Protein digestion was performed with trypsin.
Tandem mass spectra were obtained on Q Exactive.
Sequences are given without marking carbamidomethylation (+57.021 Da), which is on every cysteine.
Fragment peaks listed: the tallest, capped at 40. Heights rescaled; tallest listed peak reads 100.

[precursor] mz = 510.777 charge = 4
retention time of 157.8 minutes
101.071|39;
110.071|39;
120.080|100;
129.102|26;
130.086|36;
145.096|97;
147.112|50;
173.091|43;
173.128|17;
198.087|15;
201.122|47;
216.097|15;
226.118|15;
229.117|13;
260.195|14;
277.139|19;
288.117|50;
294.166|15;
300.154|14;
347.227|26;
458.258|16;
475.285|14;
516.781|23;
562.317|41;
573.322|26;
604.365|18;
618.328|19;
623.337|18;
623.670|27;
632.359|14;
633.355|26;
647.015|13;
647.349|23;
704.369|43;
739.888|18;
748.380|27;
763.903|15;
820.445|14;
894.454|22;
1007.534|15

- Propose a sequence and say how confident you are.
  TADIIHRPQIFDASQSIK - secure

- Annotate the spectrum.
    101.071 Imm-Q
  110.071 Imm-H
  120.080 Imm-F
  129.102 y1-H2O+
  130.086 y1-NH3+
  145.096 a2+
  147.112 y1+
  173.091 b2+
  173.128 int. SI-CO
  198.087 int. SQ-H2O
  201.122 int. SI
  216.097 int. SQ
  226.118 int. PQ
  229.117 int. DI
  260.195 y2+
  288.117 b3+
  294.166 int. HR
  300.154 int. ADI
  347.227 y3+
  458.258 y4-NH3+
  475.285 y4+
  516.781 b9++
  562.317 y5+
  573.322 b10++
  623.337 y16+++
  623.670 y16+++ isotope
  633.355 y6+
  647.015 y17+++
  647.349 y17+++ isotope
  704.369 b12++
  739.888 b13++
  748.380 y7+
  763.903 y13++
  820.445 y14++

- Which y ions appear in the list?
  y1, y2, y3, y4, y5, y6, y7, y13, y14, y16 and y17.

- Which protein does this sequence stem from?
  Collagenase NC10 and Endostatin family protein (Bm8092, A0A4E9FM88), residues 807 to 824; it is shared, with other genes numbering 1.

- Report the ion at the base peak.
  At m/z 120.080: Imm-F, corresponding to the immonium ion of phenylalanine.

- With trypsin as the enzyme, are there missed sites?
  None.